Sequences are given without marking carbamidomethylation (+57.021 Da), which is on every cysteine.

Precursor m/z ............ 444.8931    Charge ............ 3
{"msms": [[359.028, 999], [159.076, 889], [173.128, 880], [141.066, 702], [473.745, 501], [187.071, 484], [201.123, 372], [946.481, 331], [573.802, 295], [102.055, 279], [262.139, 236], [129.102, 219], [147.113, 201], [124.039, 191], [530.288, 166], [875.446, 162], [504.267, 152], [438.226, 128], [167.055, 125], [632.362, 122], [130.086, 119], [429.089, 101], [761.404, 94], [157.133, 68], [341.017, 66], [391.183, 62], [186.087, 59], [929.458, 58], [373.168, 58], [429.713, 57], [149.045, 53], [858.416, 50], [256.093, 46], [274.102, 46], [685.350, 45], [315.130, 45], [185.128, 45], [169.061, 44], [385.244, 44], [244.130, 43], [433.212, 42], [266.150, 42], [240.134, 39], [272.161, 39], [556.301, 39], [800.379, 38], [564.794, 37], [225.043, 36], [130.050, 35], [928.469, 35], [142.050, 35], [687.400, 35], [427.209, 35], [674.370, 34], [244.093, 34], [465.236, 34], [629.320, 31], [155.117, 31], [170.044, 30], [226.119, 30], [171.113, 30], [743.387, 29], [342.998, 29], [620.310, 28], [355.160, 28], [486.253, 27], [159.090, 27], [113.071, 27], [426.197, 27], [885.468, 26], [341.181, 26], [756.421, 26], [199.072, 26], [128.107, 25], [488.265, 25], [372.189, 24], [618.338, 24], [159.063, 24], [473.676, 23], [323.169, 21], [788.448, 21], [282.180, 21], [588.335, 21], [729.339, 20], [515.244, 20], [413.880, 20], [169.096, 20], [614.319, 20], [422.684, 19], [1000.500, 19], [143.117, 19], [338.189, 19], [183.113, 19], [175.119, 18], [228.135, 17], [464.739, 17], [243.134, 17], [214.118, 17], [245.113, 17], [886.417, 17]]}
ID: GESLANEKLEDK (confident)
PTMs: none | Elemental formula: C55H93N15O23 | Theoretical neutral mass: 1331.6569 Da | Precursor error: +0.4 ppm | Share of listed intensity explained: 65% | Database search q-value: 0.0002 | Source protein: Subtilisin-like protease SBT5.3 (AXG93_1409s1070, A0A176WHY1) | Protein positions: 364-375 | Taxon: Marchantia polymorpha | Neutral mass: 1331.657 Da | Order taken from the database: G1-E2
Labelled peaks: 102.055 = immonium E; 129.102 = y1-H2O; 130.086 = y1-NH3; 147.113 = y1; 157.133 = internal LA-CO; 159.076 = a2; 169.061 = b2-H2O; 173.128 = internal SL-CO; 183.113 = internal SL-H2O; 185.128 = internal LA; 186.087 = internal AN; 187.071 = b2; 201.123 = internal SL; 243.134 = internal LE; 244.093 = internal NE; 244.130 = y2-H2O; 245.113 = y2-NH3; 256.093 = b3-H2O; 262.139 = y2; 272.161 = internal SLA; 274.102 = b3; 315.130 = internal ANE; 372.189 = internal NEK; 373.168 = y3-H2O; 391.183 = y3; 429.713 = y7-NH3++; 438.226 = y7++; 464.739 = y8-H2O++; 465.236 = y8-NH3++; 473.745 = y8++; 486.253 = y4-H2O; 504.267 = y4; 530.288 = y9++; 564.794 = y10-H2O++; 573.802 = y10++; 629.320 = y11-H2O++; 632.362 = y5; 743.387 = y6-H2O; 761.404 = y6; 858.416 = y7-NH3; 875.446 = y7; 928.469 = y8-H2O; 929.458 = y8-NH3; 946.481 = y8

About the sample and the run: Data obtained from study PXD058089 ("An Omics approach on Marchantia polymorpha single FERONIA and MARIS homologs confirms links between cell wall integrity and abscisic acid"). Taxon: Marchantia polymorpha. Conditions of this sample: run type: fraction series; material: thallus with rhizoids; pooled conditions: Tak-1, Tak-2, Mpfer-1, Mpmri-1; extract: strong cation exchange fractionation; fraction: SCX fraction 6. The protease used was trypsin. Instrument: Q Exactive Plus; fragmentation: HCD.